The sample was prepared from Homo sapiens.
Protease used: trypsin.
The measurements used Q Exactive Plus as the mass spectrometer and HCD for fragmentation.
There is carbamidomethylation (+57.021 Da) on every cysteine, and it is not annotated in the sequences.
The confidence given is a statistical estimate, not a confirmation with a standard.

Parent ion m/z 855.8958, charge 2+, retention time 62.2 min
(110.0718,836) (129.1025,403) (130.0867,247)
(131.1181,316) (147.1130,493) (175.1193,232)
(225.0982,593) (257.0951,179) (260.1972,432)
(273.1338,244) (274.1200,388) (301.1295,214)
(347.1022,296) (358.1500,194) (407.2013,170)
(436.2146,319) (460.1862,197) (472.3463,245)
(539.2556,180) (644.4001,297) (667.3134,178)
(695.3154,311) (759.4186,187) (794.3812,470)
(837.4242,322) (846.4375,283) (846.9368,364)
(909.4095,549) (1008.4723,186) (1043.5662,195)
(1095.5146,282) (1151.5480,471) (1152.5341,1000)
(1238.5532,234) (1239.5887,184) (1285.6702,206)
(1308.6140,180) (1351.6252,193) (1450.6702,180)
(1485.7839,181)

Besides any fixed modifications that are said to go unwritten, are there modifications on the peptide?
Yes. The peptide carries the following: deamidation on N9.

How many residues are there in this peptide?
The peptide is 16 residues long.

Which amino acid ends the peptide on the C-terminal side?
Arginine (R)

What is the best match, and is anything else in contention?
LCEGVGSVN[Deamidated]VCVSSSR
Reliability: 0.99
Runners-up: none

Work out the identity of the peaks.
175.12 -> y1; 274.12 -> b2; 347.10 -> int CEG; 436.21 -> y4; 460.19 -> b4; 539.26 -> y10-18^2; 695.32 -> y6; 794.38 -> y7; 909.41 -> y8; 1008.47 -> y9; 1095.51 -> y10; 1152.53 -> y11; 1308.61 -> y13